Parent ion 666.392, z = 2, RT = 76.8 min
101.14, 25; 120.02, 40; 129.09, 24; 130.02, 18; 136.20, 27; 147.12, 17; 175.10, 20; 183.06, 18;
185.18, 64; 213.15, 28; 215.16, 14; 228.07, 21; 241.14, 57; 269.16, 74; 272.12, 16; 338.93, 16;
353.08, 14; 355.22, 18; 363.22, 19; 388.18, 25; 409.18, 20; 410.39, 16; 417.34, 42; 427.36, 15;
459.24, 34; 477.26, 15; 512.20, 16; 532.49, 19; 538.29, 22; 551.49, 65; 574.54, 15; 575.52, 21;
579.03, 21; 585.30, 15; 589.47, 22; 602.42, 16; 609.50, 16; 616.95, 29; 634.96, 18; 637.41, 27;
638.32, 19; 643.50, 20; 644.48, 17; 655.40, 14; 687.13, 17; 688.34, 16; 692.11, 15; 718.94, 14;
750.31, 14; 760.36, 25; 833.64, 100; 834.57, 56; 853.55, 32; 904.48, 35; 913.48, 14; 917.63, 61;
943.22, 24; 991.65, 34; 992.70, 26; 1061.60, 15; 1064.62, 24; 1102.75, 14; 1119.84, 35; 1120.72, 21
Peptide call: LVQSAPVVLFMK
Reliability: 0.99
Chemical formula: C63H106N14O15S | Calculated mass: 1330.7683 Da | Bond coverage: 7 of 11 | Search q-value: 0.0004 | From protein: Glutaredoxin domain-containing protein (TGME49_247580, S8G0B0) | Location: 186-197 | Organism: Toxoplasma gondii | Precursor neutral mass: 1330.769 Da | Residues the ladder does not order: L1-V2, P6-V7, L9-M11
Annotated peaks: 120.02 immonium F; 129.09 y1-H2O; 147.12 y1; 185.18 a2; 213.15 b2; 417.34 y7 2+; 538.29 y4; 637.41 y5; 833.64 y7; 834.57 y7 13C; 904.48 y8; 991.65 y9; 992.70 y9 13C; 1119.84 y10; 1120.72 y10 13C

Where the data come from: Taxonomy: Toxoplasma gondii. Proteolysis was carried out with trypsin. What were the spectra measured on? Orbitrap Eclipse. MS2 resolution: low (0.5 m/z tolerance).